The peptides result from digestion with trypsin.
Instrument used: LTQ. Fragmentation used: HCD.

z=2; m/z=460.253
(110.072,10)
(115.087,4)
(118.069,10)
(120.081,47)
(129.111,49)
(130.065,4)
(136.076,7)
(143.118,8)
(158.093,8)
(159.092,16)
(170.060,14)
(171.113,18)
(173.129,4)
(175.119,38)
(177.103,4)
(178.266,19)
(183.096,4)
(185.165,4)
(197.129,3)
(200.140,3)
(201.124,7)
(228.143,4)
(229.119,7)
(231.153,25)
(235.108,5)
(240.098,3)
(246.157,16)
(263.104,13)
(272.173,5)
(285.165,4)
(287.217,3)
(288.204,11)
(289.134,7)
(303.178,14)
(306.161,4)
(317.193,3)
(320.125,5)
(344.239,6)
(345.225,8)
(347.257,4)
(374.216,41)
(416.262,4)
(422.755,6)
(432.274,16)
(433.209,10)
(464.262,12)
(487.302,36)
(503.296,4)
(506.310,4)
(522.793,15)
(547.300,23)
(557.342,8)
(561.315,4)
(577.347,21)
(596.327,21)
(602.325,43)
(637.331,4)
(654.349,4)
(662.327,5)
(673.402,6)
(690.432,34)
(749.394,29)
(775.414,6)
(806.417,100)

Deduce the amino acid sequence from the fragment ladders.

The precursor m/z of 460.253 at charge 2+ translates to a neutral mass of 918.491 Da.

We read the y series from the C-terminus, starting from water plus a proton (19.018):
y1 175.119: +156.101 = R
y2 246.157: +71.038 = A
y3 303.178: +57.021 = G
y4 374.216: +71.038 = A
y5 487.302: +113.086 = L/I
y6 602.325: +115.023 = D
y7 749.394: +147.069 = F
y8 806.417: +57.023 = G
From the last y ion up to MH+: 113.08 = L/I

b series | from N-terminus | start H+ (1.007):
b2 171.113: +170.106 = a gap that could be A + V, or G + L/I
b4 433.209: +262.096 = a gap that could be D + F, or M + M

IGFDIAGAR, calculated mass 918.492 Da, is the peptide that was matched. The steps do not tell L from I, so the letters chosen there are not shown by the ladders.

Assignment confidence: confident
Labelled peaks: 120.08: imm F, 143.12: a2, 158.09: y1-17, 171.11: b2, 175.12: y1, 201.12: int. DI-28, 229.12: int. DI, 235.11: int. FD-28, 246.16: y2, 263.10: int. FD, 303.18: y3, 320.13: int. GFD, 374.22: y4, 433.21: b4, 487.30: y5, 602.33: y6, 749.39: y7, 806.42: y8